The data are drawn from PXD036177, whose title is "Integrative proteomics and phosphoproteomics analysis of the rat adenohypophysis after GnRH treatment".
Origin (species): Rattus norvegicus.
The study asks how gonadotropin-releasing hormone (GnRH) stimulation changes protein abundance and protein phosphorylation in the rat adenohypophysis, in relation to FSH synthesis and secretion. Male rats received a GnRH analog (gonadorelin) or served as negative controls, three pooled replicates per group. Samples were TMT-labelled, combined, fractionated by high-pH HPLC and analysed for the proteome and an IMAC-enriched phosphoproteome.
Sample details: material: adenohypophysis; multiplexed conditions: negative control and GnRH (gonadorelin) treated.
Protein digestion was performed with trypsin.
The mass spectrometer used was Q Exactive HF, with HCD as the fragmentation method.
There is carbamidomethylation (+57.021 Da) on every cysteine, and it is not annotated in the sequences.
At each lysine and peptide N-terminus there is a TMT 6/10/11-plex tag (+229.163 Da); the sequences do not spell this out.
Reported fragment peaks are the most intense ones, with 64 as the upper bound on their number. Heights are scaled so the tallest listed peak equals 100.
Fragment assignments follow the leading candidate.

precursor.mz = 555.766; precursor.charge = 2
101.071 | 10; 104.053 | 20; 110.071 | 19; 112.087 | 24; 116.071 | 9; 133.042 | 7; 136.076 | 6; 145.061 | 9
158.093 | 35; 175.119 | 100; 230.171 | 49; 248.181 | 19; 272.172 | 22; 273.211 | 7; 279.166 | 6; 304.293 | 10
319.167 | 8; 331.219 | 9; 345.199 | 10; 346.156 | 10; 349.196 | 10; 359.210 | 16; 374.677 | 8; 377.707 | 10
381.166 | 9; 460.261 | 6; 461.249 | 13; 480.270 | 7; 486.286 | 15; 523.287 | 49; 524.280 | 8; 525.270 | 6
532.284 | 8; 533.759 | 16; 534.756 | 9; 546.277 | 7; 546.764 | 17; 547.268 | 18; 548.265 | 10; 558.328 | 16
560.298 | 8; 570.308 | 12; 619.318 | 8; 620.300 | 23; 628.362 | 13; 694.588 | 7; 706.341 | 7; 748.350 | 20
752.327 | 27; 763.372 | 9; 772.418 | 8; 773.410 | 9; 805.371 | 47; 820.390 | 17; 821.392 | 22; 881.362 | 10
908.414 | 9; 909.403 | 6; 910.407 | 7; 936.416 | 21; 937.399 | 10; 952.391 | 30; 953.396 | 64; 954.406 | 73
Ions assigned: 175.12: y1, 752.33: y6, 359.21: b1, 460.26: b2, 748.35: b4, 805.37: b5, 936.42: b6, 158.09: y1-NH3, 346.16: y3-NH3, 331.22: a1, 908.41: a6, 546.76: precursor-H2O^2+, 101.07: immonium Q, 104.05: immonium M, 112.09: immonium R-NH3, 133.04: immonium C(cam), 230.17: cleaved tag, 547.27: precursor-H2O^2+ isotope
Call: ETCQGMR
Confidence in the match: very high
PTMs: only the fixed ones
Chemical formula: C40[13C]4H76N13[15N]O15S2
Calculated mass: 1109.5161 Da
Explained intensity: 40%
Source protein: DNA-directed RNA polymerase subunit beta (Polr2b, A6JCV0)
Organism: Rattus norvegicus
Order not fixed by the main ion series: C3-Q4